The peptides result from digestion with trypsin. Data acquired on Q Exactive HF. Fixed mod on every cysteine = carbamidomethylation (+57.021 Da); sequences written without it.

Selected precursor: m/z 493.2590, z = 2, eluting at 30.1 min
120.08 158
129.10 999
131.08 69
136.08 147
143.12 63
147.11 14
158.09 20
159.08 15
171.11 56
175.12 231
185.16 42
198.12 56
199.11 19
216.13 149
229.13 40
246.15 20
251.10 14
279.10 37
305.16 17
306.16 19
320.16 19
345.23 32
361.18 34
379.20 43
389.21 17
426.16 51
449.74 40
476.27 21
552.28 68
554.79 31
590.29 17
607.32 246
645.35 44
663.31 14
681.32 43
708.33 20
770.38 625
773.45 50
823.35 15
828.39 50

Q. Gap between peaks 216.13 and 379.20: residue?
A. Difference 163.07, in line with tyrosine (Y) (residue mass 163.06).

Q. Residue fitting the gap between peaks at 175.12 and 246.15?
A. The residue matching the gap of 71.03 is alanine (A), residue mass 71.04.

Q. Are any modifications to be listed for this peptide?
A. No, none.

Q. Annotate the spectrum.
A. y6 770.38; y5 607.32; y1 175.12; imm. F 120.08; b2 216.13; imm. Y 136.08; int VA-CO 143.12; b2-H2O 198.12; int VA 171.11; int YDF 426.16; b3 379.20; y7++ 449.74; y2-NH3 229.13; int YD 279.10; b3-H2O 361.18; y3 345.23; y1-NH3 158.09; y2 246.15; b2-NH3 199.11; y5-NH3 590.29; int YD-CO 251.10

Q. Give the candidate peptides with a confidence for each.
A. SKYDFVAR (firm, 99%)